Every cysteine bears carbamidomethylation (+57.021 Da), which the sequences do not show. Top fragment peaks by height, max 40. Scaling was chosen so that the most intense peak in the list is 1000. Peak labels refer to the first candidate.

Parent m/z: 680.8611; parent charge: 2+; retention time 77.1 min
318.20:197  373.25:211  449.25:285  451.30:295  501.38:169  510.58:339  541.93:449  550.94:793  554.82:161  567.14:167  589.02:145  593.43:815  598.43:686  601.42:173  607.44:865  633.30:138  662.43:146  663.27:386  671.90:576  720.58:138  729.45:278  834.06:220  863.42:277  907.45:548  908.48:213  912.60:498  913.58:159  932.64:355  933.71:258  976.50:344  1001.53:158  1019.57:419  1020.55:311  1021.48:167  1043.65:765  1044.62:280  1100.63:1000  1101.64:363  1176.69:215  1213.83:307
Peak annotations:
| m/z | ion |
|---|---|
| 318.20 | y3+ +GIE |
| 449.25 | y4+ +M |
| 863.42 | y7+ +REE |
| 976.50 | y8+ +I |
| 1176.69 | y10+ +TV |
| 589.02 | y10++ |
| 912.60 | b8+ |
| 1043.65 | b9+ +M |
| 1100.63 | b10+ +G |
| 550.94 | b10++ |
| 1213.83 | b11+ +I |
| 607.44 | b11++ |
| 671.90 | parent-H2O++ |
| 913.58 | b8+ iso1 |
| 1044.62 | b9+ iso1 |
| 1101.64 | b10+ iso1 |
Interpretation: IATVIREEMGIE (confidence 0.99)
PTMs: none
Chemical formula: C58H101N15O20S
Calculated mass: 1359.7068 Da
Precursor error: +0.6 ppm
Share of listed intensity explained: 50%
Bonds covered: 7 of 11
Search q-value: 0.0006
Protein's organism: Thermaerobacillus caldiproteolyticus
Measured neutral mass: 1359.708 Da

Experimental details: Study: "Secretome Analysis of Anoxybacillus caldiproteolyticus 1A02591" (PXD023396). Sample from Thermaerobacillus caldiproteolyticus. Sample details: strain: 1A02591; material: culture supernatant (secretome); medium: casein medium (0.3% casein, 0.2% yeast extract, artificial seawater, pH 7.5); time: 12 h growth at 55°C; extract: TCA/acetone precipitated proteins, trypsin digest; genome: JAEILW000000000. Proteins were cut into peptides with trypsin. The instrument was LTQ Orbitrap Elite, and the fragmentation method was CID. The fragment scans are low resolution (about ±0.5 m/z).